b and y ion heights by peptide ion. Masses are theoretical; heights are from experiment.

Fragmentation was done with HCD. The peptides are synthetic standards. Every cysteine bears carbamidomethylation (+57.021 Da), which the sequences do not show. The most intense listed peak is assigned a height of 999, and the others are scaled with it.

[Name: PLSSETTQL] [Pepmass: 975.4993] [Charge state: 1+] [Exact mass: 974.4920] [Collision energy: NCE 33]
132.102, 20 y1; 211.144, 849 b2; 260.160, 210 y2; 298.176, 999 b3; 361.208, 120 y3;
385.208, 330 b4; 462.256, 30 y4; 514.251, 689 b5; 615.298, 400 b6; 716.346, 120 b7;
844.405, 120 b8

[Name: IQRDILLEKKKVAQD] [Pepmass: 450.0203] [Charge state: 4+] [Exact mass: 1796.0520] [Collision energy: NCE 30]
134.045, 130 y1; 242.150, 20 b2; 257.143, 120 b4++; 262.103, 40 y2; 313.685, 50 b5++;
333.140, 20 y3; 344.703, 10 y6++; 370.227, 20 b6++; 391.240, 10 y10+++; 408.751, 110 y7++;
473.272, 30 y8++; 513.278, 210 b4; 519.310, 130 y13+++; 529.814, 170 y9++; 555.338, 50 b9++;
560.304, 60 y5; 561.997, 999 y14+++; 586.356, 150 y10++; 626.362, 250 b5; 642.898, 20 y11++;
688.399, 70 y6; 700.411, 10 y12++; 739.446, 120 b6; 816.494, 30 y7; 852.530, 20 b7;
945.536, 20 y8

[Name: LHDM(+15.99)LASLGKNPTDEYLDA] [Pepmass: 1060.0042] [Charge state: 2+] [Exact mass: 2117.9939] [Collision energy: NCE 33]
205.082, 90 y2; 251.150, 999 b2; 318.166, 60 y3; 366.177, 470 b3; 481.229, 30 y4;
513.213, 400 b4; 598.808, 70 b11++; 626.297, 300 b5; 697.334, 410 b6; 697.858, 60 b13++;
755.372, 90 b14++; 784.366, 190 b7; 819.893, 180 b15++; 897.450, 240 b8; 901.425, 160 b16++;
923.399, 220 y8; 954.471, 160 b9; 1015.480, 50 b18++; 1037.442, 40 y9; 1082.566, 110 b10;
1165.537, 30 y10; 1196.609, 160 b11; 1222.559, 150 y11; 1335.643, 40 y12; 1422.675, 70 y13;
1493.712, 50 y14; 1509.737, 40 b14

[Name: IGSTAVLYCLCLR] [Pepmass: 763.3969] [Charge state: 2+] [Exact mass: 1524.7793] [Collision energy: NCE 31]
171.113, 100 b2; 175.119, 70 y1; 258.145, 40 b3; 288.203, 40 y2; 359.193, 40 b4;
430.230, 100 b5; 442.710, 10 y6++; 448.234, 80 y3; 529.298, 80 b6; 561.318, 90 y4;
721.348, 310 y5; 884.412, 809 y6; 997.496, 999 y7; 1096.564, 559 y8; 1167.601, 240 y9;
1268.649, 70 y10; 1355.681, 50 y11; 1412.703, 90 y12

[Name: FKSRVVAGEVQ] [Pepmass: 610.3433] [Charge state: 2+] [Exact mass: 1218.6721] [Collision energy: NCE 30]
147.076, 999 y1; 246.145, 430 y2; 276.171, 50 b2; 394.742, 20 b7++; 423.253, 20 b8++;
432.209, 30 y4; 487.775, 460 b9++; 503.246, 40 y5; 519.304, 30 b4; 536.809, 30 y10++;
537.309, 390 b10++; 618.372, 30 b5; 717.441, 130 b6; 788.478, 120 b7; 845.499, 60 b8;
944.516, 150 y9; 974.542, 599 b9; 1073.610, 440 b10

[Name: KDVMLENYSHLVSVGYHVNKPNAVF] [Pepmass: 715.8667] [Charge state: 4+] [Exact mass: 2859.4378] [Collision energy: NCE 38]
166.086, 999 y1; 244.129, 714 b2; 265.155, 214 y2; 343.198, 452 b3; 474.238, 285 b4;
547.287, 333 y5; 587.322, 238 b5; 609.285, 666 b10++; 658.324, 167 b17+++; 665.827, 309 b11++;
675.382, 95 y6; 715.361, 309 b12++; 716.365, 571 b6; 729.362, 143 b19+++; 758.877, 119 b13++;
789.425, 214 y7; 830.408, 214 b7; 836.922, 167 b15++; 888.494, 119 y8; 993.471, 167 b8;
1080.503, 285 b9; 1217.562, 119 b10

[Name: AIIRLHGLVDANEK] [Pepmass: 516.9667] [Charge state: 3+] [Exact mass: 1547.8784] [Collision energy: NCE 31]
147.113, 384 y1; 185.128, 179 b2; 276.155, 102 y2; 338.169, 26 y6++; 352.732, 307 b6++;
381.243, 922 b7++; 390.198, 77 y3; 437.785, 435 b8++; 461.235, 256 y4; 487.319, 154 b9++;
491.751, 102 y9++; 544.832, 384 b10++; 567.398, 179 b5; 576.262, 435 y5; 580.351, 154 b11++;
626.344, 128 y11++; 637.372, 205 b12++; 675.331, 461 y6; 682.886, 999 y12++; 701.894, 128 b13++;
704.457, 154 b6; 739.428, 128 y13++; 761.478, 154 b7; 788.415, 102 y7; 845.436, 307 y8;
874.562, 51 b8

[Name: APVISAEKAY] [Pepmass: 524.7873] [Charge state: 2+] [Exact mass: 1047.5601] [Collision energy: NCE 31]
169.097, 809 b2; 182.081, 260 y1; 253.118, 150 y2; 268.166, 919 b3; 381.213, 140 y3;
381.250, 170 b4; 398.732, 140 b8++; 434.250, 50 b9++; 489.269, 829 y9++; 510.256, 150 y4;
581.293, 250 y5; 668.325, 969 y6; 781.409, 999 y7; 796.456, 80 b8; 867.493, 60 b9;
880.477, 460 y8; 977.530, 60 y9

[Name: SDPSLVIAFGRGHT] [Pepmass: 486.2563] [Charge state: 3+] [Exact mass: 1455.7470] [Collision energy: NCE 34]
120.066, 120 y1; 203.066, 330 b2; 257.124, 50 y2; 300.119, 20 b3; 314.146, 30 y3;
337.672, 60 y6++; 373.191, 100 y7++; 429.733, 280 y8++; 470.247, 60 y4; 479.267, 210 y9++;
500.235, 20 b5; 527.268, 310 y5; 535.809, 100 y10++; 579.325, 220 y11++; 627.851, 110 y12++;
674.337, 500 y6; 745.374, 999 y7; 858.458, 909 y8; 957.526, 230 y9; 1070.611, 60 y10;
1157.643, 50 y11